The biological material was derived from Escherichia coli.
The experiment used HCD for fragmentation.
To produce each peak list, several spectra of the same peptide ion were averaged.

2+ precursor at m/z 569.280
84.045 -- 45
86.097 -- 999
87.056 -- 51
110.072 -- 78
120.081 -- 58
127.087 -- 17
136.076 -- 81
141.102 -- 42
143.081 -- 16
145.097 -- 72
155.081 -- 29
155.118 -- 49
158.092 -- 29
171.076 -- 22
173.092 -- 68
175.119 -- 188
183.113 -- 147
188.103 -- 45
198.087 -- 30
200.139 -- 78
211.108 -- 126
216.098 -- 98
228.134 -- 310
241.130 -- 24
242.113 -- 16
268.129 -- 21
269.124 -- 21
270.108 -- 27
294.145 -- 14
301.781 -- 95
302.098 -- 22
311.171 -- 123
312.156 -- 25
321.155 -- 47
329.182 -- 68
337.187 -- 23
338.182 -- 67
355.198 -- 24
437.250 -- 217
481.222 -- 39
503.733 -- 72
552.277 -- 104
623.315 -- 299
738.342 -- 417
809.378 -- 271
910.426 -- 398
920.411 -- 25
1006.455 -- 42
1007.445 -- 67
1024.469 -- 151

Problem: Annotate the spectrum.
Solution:
| m/z | ion |
|---|---|
| 175.119 | y1 +R |
| 338.182 | y2 +Y |
| 437.250 | y3 +V |
| 552.277 | y4 +D |
| 623.315 | y5 +A |
| 738.342 | y6 +D |
| 809.378 | y7 +A |
| 910.426 | y8 +T |
| 1024.469 | y9 +N |
| 228.134 | b2 +IN |
| 329.182 | b3 +T |
| 158.092 | y1-NH3 |
| 321.155 | y2-NH3 |
| 1006.455 | y9-H2O |
| 1007.445 | y9-NH3 |
| 503.733 | y9-H2O^2+ |
| 211.108 | b2-NH3 |
| 311.171 | b3-H2O |
| 200.139 | a2 |
| 145.097 | int. TA-CO |
| 155.081 | int. TA-H2O |
| 173.092 | int. TA |
| 188.103 | int. NT-CO |
| 198.087 | int. NT-H2O |
| 216.098 | int. NT |
| 302.098 | int. DAD |
| 86.097 | immonium L/I |
| 87.056 | immonium N |
| 136.076 | immonium Y |

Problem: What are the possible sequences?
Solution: INTADADVYR
Match probability: 99%

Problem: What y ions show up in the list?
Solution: y1, y2, y3, y4, y5, y6, y7, y8 and y9.